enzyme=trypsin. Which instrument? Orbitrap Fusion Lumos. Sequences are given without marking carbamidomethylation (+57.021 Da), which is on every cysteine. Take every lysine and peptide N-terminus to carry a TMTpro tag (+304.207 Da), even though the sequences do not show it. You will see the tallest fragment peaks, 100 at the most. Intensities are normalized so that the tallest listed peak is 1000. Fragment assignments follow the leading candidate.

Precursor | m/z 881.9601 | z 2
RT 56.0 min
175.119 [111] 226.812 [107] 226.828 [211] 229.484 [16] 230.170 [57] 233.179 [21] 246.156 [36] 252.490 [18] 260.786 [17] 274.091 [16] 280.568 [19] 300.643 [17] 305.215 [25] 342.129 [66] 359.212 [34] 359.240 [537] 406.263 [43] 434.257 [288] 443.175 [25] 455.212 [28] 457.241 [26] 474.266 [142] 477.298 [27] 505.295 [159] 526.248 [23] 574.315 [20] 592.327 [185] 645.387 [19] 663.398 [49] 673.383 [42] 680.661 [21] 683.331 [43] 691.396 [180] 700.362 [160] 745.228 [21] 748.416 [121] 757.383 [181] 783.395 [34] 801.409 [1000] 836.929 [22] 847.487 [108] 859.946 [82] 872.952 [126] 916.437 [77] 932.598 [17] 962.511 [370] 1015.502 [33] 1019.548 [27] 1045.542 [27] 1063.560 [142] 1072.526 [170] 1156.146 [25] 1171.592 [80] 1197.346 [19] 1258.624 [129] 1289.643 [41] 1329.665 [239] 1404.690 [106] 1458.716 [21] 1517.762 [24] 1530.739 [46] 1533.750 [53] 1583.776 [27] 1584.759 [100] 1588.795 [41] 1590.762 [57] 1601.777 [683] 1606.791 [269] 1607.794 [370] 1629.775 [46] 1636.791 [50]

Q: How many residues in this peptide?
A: Its length is 14 residues.

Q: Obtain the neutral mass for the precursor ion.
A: 1761.906 Da; that is (m/z − 1.00728) times 2.

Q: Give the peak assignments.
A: y1 at 175.119, y2 at 246.156, y3 at 359.240, y4 at 474.266, y6 at 700.362, y7 at 801.409, y8 at 916.437, y9 at 1015.502, y10 at 1072.526, y11 at 1171.592, y12 at 1258.624, y13 at 1329.665, b1 at 434.257, b2 at 505.295, b3 at 592.327, b4 at 691.396, b5 at 748.416, b6 at 847.487, b7 at 962.511, b8 at 1063.560, b10 at 1289.643, b11 at 1404.690, b12 at 1517.762, b13 at 1588.795, y4-NH3 at 457.241, y6-NH3 at 683.331, y7-H2O at 783.395, b3-H2O at 574.315, b4-H2O at 673.383, b8-H2O at 1045.542, a1 at 406.263, a2 at 477.298, a4 at 663.398, prec-H2O^2+ at 872.952, int PED at 342.129, int DTPE at 443.175, int PEDL at 455.212, int PEDLA at 526.248, tag ion at 305.215

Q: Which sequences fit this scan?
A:
1. EASVGVDTPEDLAR (high)